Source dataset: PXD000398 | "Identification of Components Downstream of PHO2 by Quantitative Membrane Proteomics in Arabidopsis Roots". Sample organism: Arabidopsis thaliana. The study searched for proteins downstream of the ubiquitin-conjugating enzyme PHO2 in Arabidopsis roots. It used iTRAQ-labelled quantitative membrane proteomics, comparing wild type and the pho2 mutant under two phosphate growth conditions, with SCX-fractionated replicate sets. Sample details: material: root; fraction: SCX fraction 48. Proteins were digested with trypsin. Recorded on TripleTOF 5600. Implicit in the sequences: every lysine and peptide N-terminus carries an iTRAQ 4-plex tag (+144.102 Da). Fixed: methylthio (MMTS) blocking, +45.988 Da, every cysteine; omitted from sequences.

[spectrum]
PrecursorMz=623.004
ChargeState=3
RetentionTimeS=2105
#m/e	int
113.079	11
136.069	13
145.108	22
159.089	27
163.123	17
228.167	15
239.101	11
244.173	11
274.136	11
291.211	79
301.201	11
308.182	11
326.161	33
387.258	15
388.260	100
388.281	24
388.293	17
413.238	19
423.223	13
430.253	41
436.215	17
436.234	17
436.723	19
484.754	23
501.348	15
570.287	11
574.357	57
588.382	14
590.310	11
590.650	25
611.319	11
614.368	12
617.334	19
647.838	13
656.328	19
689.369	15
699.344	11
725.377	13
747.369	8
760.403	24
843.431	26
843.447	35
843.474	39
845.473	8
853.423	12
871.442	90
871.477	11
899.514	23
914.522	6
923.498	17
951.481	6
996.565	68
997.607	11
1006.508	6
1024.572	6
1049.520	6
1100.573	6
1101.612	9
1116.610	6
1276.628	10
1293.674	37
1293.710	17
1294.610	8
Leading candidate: ERPESQPPLDWPK
ID confidence: secure
Mods: only the fixed ones
Explained intensity: 46%
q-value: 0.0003
Measured neutral mass: 1865.990 Da
Stretches of unproven order: E1-R2, P3-Q6, P8-L9, W11-P12
Marked peaks:
145.108 → tag ion
159.089 → immonium W
291.211 → y1
423.223 → int. PPLD
430.253 → b2
436.215 → b6^2+
484.754 → b7^2+
574.357 → y3
617.334 → parent-NH3^3+
689.369 → y4
725.377 → b5-H2O
843.447 → a6
853.423 → b6-H2O
871.442 → b6
899.514 → y6
951.481 → b7-NH3
996.565 → y7
1276.628 → b10-NH3
1293.674 → b10